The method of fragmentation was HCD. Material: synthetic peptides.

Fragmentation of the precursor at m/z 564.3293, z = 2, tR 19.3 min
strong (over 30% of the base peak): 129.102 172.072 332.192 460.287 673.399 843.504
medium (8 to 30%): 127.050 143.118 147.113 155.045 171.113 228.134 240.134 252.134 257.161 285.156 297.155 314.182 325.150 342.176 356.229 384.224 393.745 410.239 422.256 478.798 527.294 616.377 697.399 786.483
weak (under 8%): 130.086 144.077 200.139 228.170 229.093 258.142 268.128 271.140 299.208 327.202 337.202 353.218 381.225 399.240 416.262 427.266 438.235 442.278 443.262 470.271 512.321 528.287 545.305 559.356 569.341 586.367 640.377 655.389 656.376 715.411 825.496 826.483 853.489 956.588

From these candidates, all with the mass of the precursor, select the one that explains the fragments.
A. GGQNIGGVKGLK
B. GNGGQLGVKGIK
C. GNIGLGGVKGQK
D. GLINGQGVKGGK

C, namely GNIGLGGVKGQK.

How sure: high, 99%
Peak assignments: {"y1-18": 129.102, "y1-17": 130.086, "IG-28 internal": 143.118, "a2": 144.077, "y1": 147.113, "b2-17": 155.045, "IG internal": 171.113, "b2": 172.072, "NI-28 internal": 200.139, "NI internal": 228.134, "VK internal": 228.170, "a3": 257.161, "y2-17": 258.142, "b3-17": 268.128, "b3": 285.156, "y3-18": 314.182, "b4-17": 325.150, "LGGV internal": 327.202, "y3": 332.192, "y7^2": 337.202, "b4": 342.176, "y8^2": 393.745, "y9^2": 422.256, "b5-17": 438.235, "y4-18": 442.278, "y4-17": 443.262, "y4": 460.287, "y10^2": 478.798, "y5": 559.356, "y6": 616.377, "y7-17": 656.376, "y7": 673.399, "y8": 786.483, "a10": 825.496, "y9-17": 826.483, "y9": 843.504, "b10": 853.489, "y10": 956.588}